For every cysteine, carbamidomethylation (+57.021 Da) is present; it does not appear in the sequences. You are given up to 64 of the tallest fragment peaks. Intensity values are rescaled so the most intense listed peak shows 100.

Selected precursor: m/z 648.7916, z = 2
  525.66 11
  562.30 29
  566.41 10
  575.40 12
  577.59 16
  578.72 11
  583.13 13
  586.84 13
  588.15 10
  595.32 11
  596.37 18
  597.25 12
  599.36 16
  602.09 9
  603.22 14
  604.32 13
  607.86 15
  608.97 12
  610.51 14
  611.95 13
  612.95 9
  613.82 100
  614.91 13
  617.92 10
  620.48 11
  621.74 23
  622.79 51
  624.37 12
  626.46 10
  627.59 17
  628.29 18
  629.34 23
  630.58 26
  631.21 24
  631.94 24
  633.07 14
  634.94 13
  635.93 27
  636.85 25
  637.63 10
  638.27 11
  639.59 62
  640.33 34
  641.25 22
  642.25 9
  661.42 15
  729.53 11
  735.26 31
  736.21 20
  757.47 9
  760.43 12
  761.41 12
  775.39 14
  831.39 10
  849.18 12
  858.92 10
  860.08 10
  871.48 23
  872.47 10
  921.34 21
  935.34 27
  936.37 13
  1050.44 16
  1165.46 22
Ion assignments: y6 = 735.26, y8 +GE = 921.34, b5 = 562.30, b8 +CNV = 935.34, b9 +D = 1050.44, b10 +D = 1165.46, precursor-H2O++ = 639.59, b8 isotope = 936.37
Candidates:
1) VYLGECNVDDL: secure, 99%
Formula: C55H85N13O21S | Precursor error: -1.3 ppm | Bond coverage: 5 of 10

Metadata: The digesting enzyme was trypsin. Peptide fragmentation: CID. MS2 resolution: low (0.5 m/z tolerance).